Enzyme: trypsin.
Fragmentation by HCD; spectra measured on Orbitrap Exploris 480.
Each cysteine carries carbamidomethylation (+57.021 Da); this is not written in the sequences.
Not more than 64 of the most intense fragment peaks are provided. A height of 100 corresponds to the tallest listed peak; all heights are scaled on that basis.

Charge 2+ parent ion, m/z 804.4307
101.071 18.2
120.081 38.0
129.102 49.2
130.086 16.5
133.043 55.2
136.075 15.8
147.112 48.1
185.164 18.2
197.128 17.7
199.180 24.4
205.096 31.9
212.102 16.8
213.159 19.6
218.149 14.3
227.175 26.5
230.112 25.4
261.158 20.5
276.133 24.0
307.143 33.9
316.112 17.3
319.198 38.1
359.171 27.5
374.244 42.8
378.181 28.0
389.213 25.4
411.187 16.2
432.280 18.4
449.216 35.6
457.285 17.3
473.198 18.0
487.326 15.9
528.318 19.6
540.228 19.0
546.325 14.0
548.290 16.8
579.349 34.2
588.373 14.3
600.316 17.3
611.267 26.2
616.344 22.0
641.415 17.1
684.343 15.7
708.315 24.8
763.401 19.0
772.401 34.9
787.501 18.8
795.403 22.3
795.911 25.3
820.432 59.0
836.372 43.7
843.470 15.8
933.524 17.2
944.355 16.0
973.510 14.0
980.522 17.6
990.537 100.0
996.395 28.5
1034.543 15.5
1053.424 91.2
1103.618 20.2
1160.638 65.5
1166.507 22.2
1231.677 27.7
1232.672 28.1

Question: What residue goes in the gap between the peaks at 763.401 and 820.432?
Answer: The spacing comes out at 57.031. That corresponds to glycine (G), residue mass 57.021.

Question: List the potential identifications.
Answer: FGATAGLGLGFNLNQK
Match probability: 99%

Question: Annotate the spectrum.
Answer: 101.071 immonium Q, 120.081 immonium F, 129.102 y1-H2O, 130.086 y1-NH3, 147.112 y1, 205.096 b2, 212.102 int GAT-H2O, 230.112 int GAT, 276.133 b3, 359.171 b4-H2O, 389.213 y3, 600.316 b7-H2O, 616.344 y5, 763.401 y6, 795.911 precursor-NH3++, 820.432 y7, 973.510 y9-NH3, 990.537 y9, 1103.618 y10, 1160.638 y11, 1231.677 y12, 1232.672 y12 isotope
Apparently also in the isolation window: QIADEAMDAAACIGCGACVAACK (3+, m/z 805.00): 307.143 y2, 378.181 y3, 449.216 y4, 708.315 y6, 836.372 y8, 1053.424 y10, 1166.507 y11